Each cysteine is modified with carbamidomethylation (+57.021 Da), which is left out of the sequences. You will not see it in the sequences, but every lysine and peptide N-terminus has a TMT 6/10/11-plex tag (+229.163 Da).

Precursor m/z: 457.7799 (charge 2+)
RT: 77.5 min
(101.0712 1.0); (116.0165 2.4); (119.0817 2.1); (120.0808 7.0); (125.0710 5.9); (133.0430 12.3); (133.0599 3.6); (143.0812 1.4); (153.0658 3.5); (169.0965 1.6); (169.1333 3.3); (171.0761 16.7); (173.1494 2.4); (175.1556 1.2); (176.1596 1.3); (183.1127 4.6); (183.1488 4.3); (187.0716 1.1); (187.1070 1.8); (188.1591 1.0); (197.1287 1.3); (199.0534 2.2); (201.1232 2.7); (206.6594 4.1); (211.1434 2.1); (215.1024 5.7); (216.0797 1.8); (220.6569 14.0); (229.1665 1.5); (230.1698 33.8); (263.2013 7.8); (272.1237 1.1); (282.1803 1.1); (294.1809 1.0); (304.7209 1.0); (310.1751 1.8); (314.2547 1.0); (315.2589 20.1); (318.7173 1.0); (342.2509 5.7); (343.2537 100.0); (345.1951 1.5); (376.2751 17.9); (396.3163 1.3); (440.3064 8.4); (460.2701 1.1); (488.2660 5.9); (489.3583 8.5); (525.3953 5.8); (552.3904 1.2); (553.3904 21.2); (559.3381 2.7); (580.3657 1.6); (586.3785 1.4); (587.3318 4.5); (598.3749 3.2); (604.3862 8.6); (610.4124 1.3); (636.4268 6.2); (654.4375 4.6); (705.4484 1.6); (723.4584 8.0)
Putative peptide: LPASLAN
Confidence: probable
Molecular formula: C38[13C]4H72N9[15N]O12
Mass error: +1.8 ppm
Share of listed intensity explained: 42%
Bond coverage: 4 of 6
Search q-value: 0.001
Precursor neutral mass: 913.545 Da
Termini: one end was not made by the enzyme
Residues the ladder does not order: A3-S4, L5-A6
Peak assignments: y1 +N at 133.0599 | b1 +L at 343.2537 | b2 +P at 440.3064 | b4 +AS at 598.3749 | y2-NH3 at 187.0716 | b4-H2O at 580.3657 | a1 at 315.2589 | tag ion at 230.1698

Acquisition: Organism(s): Equus caballus. The digesting enzyme was trypsin. Instrument: Q Exactive Plus.